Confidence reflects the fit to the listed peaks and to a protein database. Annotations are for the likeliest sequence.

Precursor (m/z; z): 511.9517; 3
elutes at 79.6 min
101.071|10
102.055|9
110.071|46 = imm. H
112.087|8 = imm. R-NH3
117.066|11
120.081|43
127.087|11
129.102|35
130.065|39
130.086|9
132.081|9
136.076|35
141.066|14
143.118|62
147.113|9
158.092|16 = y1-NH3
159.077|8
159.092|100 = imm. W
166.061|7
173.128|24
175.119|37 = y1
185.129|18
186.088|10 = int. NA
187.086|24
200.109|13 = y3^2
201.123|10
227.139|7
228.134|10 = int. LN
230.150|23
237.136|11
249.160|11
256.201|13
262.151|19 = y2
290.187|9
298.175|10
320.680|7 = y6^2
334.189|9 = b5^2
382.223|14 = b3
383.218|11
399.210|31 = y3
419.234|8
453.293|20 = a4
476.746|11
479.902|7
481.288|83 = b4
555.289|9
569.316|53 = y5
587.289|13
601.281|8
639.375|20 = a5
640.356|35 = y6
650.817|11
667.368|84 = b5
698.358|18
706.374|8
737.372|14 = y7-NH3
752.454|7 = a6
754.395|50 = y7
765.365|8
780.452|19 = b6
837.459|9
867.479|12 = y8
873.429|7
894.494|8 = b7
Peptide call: (cam)-RPAVWLNAGIHSR
Confidence: tentative, 60%
Measured neutral mass: 1532.833 Da

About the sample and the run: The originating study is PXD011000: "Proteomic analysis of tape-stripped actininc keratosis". Organism(s): Homo sapiens. Sample conditions: material: skin stratum corneum (tape strip); clinical group: actinic keratosis lesion. Protease used: trypsin. The measurements used Q Exactive as the mass spectrometer and HCD for fragmentation.